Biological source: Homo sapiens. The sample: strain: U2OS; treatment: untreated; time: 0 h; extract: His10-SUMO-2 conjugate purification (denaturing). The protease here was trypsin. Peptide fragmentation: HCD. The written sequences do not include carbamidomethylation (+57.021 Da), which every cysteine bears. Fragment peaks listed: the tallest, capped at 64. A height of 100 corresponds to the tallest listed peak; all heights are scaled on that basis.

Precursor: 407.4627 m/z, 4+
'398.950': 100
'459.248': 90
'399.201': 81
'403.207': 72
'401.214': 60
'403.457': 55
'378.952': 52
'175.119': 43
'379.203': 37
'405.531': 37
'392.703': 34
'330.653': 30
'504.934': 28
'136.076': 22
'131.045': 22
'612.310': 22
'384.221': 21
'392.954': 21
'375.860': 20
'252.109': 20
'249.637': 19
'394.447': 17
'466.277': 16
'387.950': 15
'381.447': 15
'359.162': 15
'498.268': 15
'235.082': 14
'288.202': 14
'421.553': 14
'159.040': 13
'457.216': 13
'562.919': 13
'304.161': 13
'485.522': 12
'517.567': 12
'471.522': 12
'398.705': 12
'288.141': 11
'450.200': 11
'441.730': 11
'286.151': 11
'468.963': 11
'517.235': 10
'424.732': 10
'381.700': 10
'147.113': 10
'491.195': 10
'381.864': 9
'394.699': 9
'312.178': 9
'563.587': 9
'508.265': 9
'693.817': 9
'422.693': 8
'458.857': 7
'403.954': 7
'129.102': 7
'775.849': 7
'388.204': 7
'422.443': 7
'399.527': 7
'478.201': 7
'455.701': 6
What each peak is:
ion	m/z
y1 +R	175.12
y2 +I	288.20
y7^2+	424.73
y10^3+ +REE	421.55
y11^3+ +L	459.25
y12^3+ +H	504.93
y12^4+	378.95
b2 +NH	252.11
b2-17	235.08
prec-17^4+	403.21
y12^4+ isotope	379.20
prec-17^4+ isotope	403.46
First choice: NHLREESSRTEIR (prob. 0.99)
Modifications: none
Precursor mass error: -1.0 ppm
Explained intensity: 33%
Bond coverage: 6 of 12
Source protein: Zinc finger CCCH domain-containing protein 13 (ZC3H13, Q5T200)
Location: 532-544
Species: Homo sapiens
Residues whose order the peaks leave open: R4-E6, S7-E11